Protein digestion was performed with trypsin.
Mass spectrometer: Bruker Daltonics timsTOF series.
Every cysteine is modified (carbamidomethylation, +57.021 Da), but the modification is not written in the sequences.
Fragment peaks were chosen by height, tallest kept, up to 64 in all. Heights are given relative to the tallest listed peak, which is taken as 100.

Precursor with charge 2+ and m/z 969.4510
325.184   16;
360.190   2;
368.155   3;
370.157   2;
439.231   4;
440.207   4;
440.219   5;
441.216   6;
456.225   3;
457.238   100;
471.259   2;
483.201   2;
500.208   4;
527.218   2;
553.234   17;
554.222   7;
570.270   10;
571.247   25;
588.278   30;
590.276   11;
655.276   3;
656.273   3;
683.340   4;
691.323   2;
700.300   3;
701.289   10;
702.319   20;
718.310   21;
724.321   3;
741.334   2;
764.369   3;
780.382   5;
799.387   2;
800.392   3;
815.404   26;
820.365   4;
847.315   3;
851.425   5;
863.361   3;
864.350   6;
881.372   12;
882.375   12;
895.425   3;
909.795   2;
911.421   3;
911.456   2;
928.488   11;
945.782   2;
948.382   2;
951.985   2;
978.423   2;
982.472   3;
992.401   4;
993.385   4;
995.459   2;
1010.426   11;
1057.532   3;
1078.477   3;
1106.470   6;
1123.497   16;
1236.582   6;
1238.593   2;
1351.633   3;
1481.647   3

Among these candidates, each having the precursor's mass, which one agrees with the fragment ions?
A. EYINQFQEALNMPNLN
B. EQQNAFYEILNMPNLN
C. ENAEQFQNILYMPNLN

Answer: B (EQQNAFYEILNMPNLN).

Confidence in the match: secure, 99%
Fragment assignments:
- y3, 360.190
- y4, 457.238
- y5, 588.278
- y6, 702.319
- y7, 815.404
- y8, 928.488
- y9, 1057.532
- b4, 500.208
- b5, 571.247
- b6, 718.310
- b7, 881.372
- b8, 1010.426
- b9, 1123.497
- b10, 1236.582
- b12, 1481.647
- y4-H2O, 439.231
- y4-NH3, 440.219
- y8-NH3, 911.456
- b3-H2O, 368.155
- b5-H2O, 553.234
- b5-NH3, 554.222
- b6-H2O, 700.300
- b6-NH3, 701.289
- b7-H2O, 863.361
- b7-NH3, 864.350
- b8-H2O, 992.401
- b8-NH3, 993.385
- b9-NH3, 1106.470
- int PNL, 325.184
- int LNMP, 456.225
- b7 isotope, 882.375